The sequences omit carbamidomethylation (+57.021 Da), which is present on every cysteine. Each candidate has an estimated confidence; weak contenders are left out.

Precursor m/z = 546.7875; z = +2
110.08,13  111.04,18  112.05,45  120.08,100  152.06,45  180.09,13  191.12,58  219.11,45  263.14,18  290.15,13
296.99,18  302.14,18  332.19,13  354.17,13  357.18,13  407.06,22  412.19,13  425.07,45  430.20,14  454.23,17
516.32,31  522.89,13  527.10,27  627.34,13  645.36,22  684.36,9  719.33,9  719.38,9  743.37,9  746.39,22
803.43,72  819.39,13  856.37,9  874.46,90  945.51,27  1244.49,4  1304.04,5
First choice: FAAGTEAIANK
Probability correct: 0.99
Alternatives: none
Elemental formula: C48H77N13O16; Share of listed intensity explained: 55%; Backbone bonds with an ion: 7 of 10; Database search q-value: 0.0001; Protein match: Phosphoglycerate kinase 1, chloroplastic (PGK1, Q9LD57); Protein positions: 407-417; Protein's organism: Arabidopsis thaliana; Measured neutral mass: 1091.560 Da; Order taken from the database: A7-I8, A9-K11
Fragment matches: {"332.19": "y3", "516.32": "y5", "645.36": "y6", "746.39": "y7", "803.43": "y8", "874.46": "y9", "945.51": "y10", "219.11": "b2", "290.15": "b3", "627.34": "y6-H2O", "743.37": "b8-H2O", "191.12": "a2", "120.08": "imm. F"}

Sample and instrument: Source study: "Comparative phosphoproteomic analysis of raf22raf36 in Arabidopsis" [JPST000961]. The sample under study is from Arabidopsis thaliana. The proteins had been digested by trypsin. Note that the instrument was TripleTOF 5600.